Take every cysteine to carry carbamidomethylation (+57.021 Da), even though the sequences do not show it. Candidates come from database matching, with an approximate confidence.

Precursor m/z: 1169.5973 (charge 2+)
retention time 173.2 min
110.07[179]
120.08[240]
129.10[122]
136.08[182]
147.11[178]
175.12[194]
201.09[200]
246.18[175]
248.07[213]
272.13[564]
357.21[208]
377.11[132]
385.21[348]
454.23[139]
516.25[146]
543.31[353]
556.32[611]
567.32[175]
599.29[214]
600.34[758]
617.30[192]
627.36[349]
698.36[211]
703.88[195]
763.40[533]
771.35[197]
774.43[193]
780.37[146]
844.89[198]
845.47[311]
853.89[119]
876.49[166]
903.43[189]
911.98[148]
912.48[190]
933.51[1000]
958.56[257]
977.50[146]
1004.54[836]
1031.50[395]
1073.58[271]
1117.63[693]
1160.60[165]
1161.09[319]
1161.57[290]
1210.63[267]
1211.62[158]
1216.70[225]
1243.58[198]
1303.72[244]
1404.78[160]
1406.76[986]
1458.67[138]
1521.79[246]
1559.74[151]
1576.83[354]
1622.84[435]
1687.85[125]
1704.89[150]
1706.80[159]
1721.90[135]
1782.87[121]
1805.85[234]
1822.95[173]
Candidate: AEALMTVTDPVHDIAFAPNLGR [very high]
Mods: none
Molecular formula: C103H164N28O32S
Mass error: +0.6 ppm
Cleavages seen: 16 of 21
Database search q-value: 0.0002
Protein: SEH1 like nucleoporin (SEH1L, A0A8V0X4F6)
Order not shown by the fragments: A1-E2, P10-V11, P18-G21
Assigned peaks: {"imm. H": 110.07, "imm. F": 120.08, "y1": 175.12, "b2": 201.09, "b3": 272.13, "a4": 357.21, "b4": 385.21, "b5": 516.25, "y5": 556.32, "b6-H2O": 599.29, "b6": 617.30, "y6": 627.36, "b7-H2O": 698.36, "y13++": 703.88, "y7": 774.43, "y8": 845.47, "y17++": 911.98, "y17++ M+1": 912.48, "y9": 958.56, "y18++": 977.50, "y10": 1073.58, "p-H2O++": 1160.60, "p-NH3++": 1161.09, "y11": 1210.63, "y13": 1406.76, "y14": 1521.79, "y15": 1622.84, "y16-NH3": 1704.89, "y16": 1721.90, "b17": 1782.87, "y17": 1822.95}

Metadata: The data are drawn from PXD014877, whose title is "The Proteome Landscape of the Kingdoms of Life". The sample: organism: Gallus gallus; fraction: high-pH fraction 7. The protein sample was treated with trypsin for digestion. Instrument: Q Exactive, HCD.